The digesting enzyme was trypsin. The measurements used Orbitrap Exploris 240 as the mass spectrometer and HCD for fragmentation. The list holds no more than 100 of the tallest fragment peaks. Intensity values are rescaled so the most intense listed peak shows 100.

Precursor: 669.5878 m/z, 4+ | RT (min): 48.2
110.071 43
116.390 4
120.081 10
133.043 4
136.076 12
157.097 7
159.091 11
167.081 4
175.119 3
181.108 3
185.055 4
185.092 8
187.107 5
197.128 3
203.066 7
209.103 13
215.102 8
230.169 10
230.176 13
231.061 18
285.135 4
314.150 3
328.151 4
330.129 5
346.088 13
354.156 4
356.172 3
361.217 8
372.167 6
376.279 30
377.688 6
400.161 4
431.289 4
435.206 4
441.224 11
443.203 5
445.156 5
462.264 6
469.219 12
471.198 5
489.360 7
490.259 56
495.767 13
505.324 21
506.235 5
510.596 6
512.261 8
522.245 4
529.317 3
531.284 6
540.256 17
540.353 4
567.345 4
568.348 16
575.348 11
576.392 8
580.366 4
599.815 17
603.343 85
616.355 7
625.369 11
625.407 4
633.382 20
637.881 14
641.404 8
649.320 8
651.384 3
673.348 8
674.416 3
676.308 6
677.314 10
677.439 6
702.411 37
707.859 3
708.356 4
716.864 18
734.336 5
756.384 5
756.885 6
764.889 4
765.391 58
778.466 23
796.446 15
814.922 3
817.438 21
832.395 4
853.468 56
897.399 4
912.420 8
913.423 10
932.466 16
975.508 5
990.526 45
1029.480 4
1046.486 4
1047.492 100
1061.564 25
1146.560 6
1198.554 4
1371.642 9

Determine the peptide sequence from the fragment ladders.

Precursor m/z = 669.5878, charge = 4+, neutral mass = 2674.322 Da.

We read the y series from the C-terminus, starting from water plus a proton (19.018):
y1 376.279: +357.261 = K(+229.16)
y2 505.324: +129.045 = E
y3 633.382: +128.058 = Q
y4 796.446: +163.064 = Y
y5 853.468: +57.022 = G
y6 990.526: +137.058 = H
y7 1061.564: +71.038 = A
The gap from the last y ion to the whole peptide (MH+) is 1613.77, which corresponds to residues not identified by this step

b fragments, read from the N-terminus, starting with one proton (1.007):
b1 361.217: +360.210 = M with the terminal +229.16
b2 490.259: +129.042 = E
b3 603.343: +113.084 = L/I
b4 702.411: +99.068 = V
b5 817.438: +115.027 = D
b6 932.466: +115.028 = D
b7 1047.492: +115.026 = D
b8 1146.560: +99.068 = V

Between the cleavages of b 1146.560 and y 1061.564, by the precursor mass: 468.21 = residues not identified by this step

Combined: [TMT6plex]-MELVDDDV{468.21}AHGYQEK[TMT6plex]. These steps give only the mass of each gap. I and L are not distinguished.

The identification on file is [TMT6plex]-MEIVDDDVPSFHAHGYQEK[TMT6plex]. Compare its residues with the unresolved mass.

468.21: PSFH, 468.212 by calculation
Its calculated mass is 2674.310 Da, and the precursor gives 2674.322.

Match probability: 99%
Annotation: b7+ at 1047.492, b3+ at 603.343, y11++ at 765.391, b2+ at 490.259, y5+ at 853.468, y6+ at 990.526, imm H at 110.071, b4+ at 702.411, y1+ at 376.279, y7+ at 1061.564, y2+ at 505.324, b5+ at 817.438, y3+ at 633.382, y10++ at 716.864, internal-DD at 231.061, internal-PSFHA at 540.256, y8++ at 599.815, b6+ at 932.466, y4+ at 796.446, internal-HA at 209.103, internal-DDD at 346.088, y6++ at 495.767, internal-PSFH at 469.219, imm Y at 136.076, a3+ at 575.348, internal-PSFHAH at 677.314, cleaved tag at 230.169, imm F at 120.081, y9++ at 673.348, internal-VD at 215.102, internal-PS at 185.092, b1+ at 361.217, internal-DD-CO at 203.066, y3-NH3+ at 616.355, internal-PS-CO at 157.097, y11+++ at 510.596, internal-SFH at 372.167, y11-NH3++ at 756.885, b8+ at 1146.560, y7++ at 531.284, a2+ at 462.264, y11-H2O++ at 756.384, internal-VDDD at 445.156, internal-VD-CO at 187.107, internal-SFHA at 443.203, internal-VDD at 330.129, internal-PS-H2O at 167.081, internal-FH at 285.135, b7-H2O+ at 1029.480, y10-NH3++ at 708.356, internal-SFH-H2O at 354.156, y10-H2O++ at 707.859, internal-HA-CO at 181.108, a4+ at 674.416, internal-FHA at 356.172, y12++ at 814.922, internal-VP at 197.128